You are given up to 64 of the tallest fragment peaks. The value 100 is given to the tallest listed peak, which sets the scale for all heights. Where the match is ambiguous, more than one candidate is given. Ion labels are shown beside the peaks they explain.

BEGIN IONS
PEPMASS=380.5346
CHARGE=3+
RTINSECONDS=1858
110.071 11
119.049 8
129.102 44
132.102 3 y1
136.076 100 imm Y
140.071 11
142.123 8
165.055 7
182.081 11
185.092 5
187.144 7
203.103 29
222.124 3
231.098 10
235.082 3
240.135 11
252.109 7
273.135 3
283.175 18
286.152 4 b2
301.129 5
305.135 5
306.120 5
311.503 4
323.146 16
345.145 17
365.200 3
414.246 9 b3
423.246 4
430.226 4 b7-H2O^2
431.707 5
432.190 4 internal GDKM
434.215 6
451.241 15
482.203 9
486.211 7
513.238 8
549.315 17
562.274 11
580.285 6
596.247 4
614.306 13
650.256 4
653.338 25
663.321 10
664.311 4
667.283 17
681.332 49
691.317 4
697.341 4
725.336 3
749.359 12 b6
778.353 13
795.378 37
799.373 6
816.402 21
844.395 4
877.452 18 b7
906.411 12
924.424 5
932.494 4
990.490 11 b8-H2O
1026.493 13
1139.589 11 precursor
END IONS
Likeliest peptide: REKYGDKML 99%
Monoisotopic mass: 1138.5805 Da
Backbone bonds with an ion: 5 of 8
Organism: Homo sapiens
Measured neutral mass: 1138.582 Da
Looks chimeric with: LTEKANHYY, 3+, precursor 380.19. Ions: 182.081: y1, 345.145: y2, 482.203: y3, 596.247: y4, 667.283: y5, 795.378: y6, 924.424: y7

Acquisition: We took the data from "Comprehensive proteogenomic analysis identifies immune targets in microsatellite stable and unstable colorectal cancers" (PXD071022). The sample originates from Homo sapiens. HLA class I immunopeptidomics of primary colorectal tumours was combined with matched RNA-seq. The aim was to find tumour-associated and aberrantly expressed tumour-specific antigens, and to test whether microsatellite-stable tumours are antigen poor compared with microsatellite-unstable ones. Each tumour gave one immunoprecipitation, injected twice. Recorded for this sample: material: primary tumor tissue (large intestine); clinical group: colorectal adenocarcinoma; extract: HLA class I peptides (W6/32 immunoprecipitation). The workflow contained no protease digestion step. Mass spectrometer: Orbitrap Ascend.